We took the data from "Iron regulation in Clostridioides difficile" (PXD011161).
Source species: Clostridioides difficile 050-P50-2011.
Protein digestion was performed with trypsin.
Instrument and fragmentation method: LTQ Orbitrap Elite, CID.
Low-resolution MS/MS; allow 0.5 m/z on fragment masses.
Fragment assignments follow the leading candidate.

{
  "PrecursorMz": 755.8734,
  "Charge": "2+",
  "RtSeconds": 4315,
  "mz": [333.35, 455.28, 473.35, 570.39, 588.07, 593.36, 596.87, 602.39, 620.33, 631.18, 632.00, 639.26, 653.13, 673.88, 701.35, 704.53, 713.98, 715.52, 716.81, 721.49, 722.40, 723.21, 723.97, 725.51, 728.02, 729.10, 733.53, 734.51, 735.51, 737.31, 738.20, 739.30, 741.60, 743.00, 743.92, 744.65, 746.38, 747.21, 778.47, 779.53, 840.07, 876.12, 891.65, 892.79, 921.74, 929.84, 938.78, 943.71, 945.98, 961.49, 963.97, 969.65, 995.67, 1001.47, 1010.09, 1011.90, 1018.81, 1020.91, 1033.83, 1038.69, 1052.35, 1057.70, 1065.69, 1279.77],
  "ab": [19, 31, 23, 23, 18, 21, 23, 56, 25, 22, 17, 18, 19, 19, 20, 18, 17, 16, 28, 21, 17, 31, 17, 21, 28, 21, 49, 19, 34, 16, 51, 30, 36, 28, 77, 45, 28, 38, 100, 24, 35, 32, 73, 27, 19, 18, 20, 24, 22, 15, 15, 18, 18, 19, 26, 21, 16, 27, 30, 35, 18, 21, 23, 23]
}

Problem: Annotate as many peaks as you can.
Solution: 333.35 -> y3+ +TGR | 593.36 -> y5+ +M[+15.9949]I | 721.49 -> y6+ +Q | 778.47 -> y7+ +G | 891.65 -> y8+ +L | 1038.69 -> y9+ +F | 570.39 -> y10++ +T | 473.35 -> b4+ | 620.33 -> b5+ +F | 733.53 -> b6+ +L | 1065.69 -> b9+ +GQM[+15.9949] | 1279.77 -> b11+ +IT | 455.28 -> b4-H2O+ | 602.39 -> b5-H2O+ | 715.52 -> b6-H2O+ | 747.21 -> precursor-H2O++ | 734.51 -> b6+ 13C | 779.53 -> y7+ 13C | 892.79 -> y8+ 13C

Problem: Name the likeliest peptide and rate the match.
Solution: [-17.0265]-QM[+15.9949]LTFLGQM[+15.9949]ITGR (confidence 99%)

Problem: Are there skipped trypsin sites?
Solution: None.

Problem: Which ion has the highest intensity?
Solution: That peak, m/z 778.47, is y7+: the last 7 residues (GQMITGR), charge 1+.